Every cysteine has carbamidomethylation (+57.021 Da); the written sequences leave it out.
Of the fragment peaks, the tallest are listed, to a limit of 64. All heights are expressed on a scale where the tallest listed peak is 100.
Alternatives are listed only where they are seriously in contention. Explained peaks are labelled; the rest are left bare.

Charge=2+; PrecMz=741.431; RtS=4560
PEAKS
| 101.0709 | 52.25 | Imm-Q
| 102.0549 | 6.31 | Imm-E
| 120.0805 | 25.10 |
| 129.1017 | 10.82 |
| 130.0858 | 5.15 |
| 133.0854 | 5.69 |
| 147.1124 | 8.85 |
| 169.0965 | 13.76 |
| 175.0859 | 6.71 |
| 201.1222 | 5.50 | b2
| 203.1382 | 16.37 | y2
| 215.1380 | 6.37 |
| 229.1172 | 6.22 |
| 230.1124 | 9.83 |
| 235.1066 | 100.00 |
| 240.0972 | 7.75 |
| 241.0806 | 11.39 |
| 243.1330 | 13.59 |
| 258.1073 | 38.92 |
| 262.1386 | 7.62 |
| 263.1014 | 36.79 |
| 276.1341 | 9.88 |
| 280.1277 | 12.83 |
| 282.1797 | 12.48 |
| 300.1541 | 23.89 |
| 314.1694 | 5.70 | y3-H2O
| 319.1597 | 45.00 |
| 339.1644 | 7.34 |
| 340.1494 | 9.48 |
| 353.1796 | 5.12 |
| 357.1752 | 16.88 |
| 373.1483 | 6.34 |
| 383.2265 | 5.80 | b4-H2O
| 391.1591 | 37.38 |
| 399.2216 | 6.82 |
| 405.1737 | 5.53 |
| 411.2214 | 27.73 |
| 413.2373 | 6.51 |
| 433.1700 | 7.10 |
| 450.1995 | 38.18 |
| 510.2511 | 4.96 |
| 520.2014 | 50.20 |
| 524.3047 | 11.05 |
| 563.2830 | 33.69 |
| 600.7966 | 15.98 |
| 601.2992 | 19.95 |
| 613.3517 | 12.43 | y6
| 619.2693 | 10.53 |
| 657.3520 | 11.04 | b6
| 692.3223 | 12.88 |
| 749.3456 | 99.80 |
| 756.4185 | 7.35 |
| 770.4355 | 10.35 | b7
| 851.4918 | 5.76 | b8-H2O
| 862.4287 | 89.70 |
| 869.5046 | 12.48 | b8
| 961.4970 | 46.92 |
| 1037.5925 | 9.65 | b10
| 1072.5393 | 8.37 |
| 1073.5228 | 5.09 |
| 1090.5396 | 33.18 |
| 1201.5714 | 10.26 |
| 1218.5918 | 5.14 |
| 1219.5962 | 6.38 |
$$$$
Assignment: ISSIQQIVPALELA 90%
PTMs: none | Monoisotopic mass: 1480.8501 Da | Share of listed intensity explained: 13% | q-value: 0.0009 | Cleavage: one end was not made by the enzyme | Order not fixed by the main ion series: I1-S2, S3-Q6, P9-A10, L11-E12, L13-A14

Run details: Species: Actinia fragacea. The sample: extract: SDT buffer protein extract, trypsin digest. The digest was prepared with trypsin. How were the spectra acquired? On Q Exactive HF, using HCD.